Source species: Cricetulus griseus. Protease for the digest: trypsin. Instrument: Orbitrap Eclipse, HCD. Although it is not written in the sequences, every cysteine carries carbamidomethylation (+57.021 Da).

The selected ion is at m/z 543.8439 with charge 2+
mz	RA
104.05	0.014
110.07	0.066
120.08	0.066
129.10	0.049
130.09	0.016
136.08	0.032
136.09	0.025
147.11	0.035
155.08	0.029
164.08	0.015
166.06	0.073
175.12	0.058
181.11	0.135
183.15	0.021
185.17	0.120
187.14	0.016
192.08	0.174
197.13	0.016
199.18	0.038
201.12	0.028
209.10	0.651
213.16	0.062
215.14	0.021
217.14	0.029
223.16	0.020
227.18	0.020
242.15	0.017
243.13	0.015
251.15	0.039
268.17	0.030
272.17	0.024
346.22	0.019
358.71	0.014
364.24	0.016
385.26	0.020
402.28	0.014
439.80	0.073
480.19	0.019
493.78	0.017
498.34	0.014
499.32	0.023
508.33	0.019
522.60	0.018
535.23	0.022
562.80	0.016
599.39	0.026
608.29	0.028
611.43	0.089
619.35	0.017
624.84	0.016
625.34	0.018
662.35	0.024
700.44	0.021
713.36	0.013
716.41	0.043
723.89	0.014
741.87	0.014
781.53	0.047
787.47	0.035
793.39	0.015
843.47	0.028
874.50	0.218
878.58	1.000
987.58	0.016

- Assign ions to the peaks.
  y1: 175.12
y5: 611.43
y7: 781.53
y8: 878.58
y8^2+: 439.80
y9^2+: 508.33
b2: 209.10
a2: 181.11
int PG: 155.08
int IL-CO: 199.18
int IL: 227.18
int PGL: 268.17
H immonium: 110.07

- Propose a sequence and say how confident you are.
  AHPGLPILIR (very high)
Probably mixed in: VLSSTTLLPR, 2+, precursor 543.83. Ions: b2 213.16, y2 272.17, y3 385.26, y4 498.34, y5 599.39, y6 700.44, y7 787.47, y8 874.50, y9 987.58